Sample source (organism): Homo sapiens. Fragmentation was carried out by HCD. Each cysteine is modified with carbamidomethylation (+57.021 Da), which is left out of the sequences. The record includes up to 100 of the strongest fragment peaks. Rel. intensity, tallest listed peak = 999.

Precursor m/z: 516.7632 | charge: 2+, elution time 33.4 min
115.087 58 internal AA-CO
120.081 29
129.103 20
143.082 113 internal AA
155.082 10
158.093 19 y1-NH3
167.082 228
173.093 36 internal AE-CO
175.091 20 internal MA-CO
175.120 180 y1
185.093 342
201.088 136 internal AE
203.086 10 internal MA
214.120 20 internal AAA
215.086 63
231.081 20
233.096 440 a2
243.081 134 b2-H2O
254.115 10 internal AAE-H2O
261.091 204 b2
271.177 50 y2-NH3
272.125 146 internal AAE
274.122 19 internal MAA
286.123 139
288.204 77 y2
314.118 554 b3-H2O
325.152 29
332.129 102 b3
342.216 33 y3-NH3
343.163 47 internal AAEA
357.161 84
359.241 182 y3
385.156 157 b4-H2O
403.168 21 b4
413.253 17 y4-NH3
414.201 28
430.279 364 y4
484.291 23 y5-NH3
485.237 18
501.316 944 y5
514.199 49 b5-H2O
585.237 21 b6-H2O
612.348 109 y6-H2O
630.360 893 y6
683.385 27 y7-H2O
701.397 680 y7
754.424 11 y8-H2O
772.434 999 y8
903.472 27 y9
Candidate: EMAAEAAALR, 0.99
Modifications: none
Neutral mass: 1031.512 Da
Residues the ladder does not order: none